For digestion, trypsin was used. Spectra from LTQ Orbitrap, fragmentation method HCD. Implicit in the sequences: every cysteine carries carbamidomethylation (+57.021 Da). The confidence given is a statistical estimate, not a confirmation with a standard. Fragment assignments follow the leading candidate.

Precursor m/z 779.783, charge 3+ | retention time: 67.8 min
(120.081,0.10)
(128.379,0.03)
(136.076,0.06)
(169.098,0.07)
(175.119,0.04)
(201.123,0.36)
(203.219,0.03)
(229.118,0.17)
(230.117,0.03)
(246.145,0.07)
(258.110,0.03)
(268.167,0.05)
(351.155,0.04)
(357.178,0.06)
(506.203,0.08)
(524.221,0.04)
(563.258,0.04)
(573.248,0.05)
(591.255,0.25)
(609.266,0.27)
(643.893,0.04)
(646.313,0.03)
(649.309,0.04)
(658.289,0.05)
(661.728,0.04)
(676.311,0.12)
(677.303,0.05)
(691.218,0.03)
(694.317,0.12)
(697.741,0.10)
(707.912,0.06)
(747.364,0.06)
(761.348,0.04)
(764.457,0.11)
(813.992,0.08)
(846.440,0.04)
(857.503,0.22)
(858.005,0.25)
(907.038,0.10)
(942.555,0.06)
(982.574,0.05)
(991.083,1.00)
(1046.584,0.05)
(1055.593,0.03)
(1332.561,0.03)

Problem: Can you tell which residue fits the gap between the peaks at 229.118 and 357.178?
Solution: The step is 128.060; glutamine (Q) has residue mass 128.059 and matches it.

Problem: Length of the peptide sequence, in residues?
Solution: Its length is 21 residues.

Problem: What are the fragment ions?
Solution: immonium F = 120.081, PA internal = 169.098, y1 = 175.119, a2 = 201.123, b2 = 229.118, PAV internal = 268.167, b3 = 357.178, y12^2 = 707.912, y13^2 = 764.457, y14^2 = 813.992, y15^2 = 857.503, y15^2 13C = 858.005, y16^2 = 907.038, y17^2 = 942.555, y18-NH3^2 = 982.574, y18^2 = 991.083

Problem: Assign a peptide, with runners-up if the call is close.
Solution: {"DLQPAVSVLQLFLSSPRPTLR": 0.99}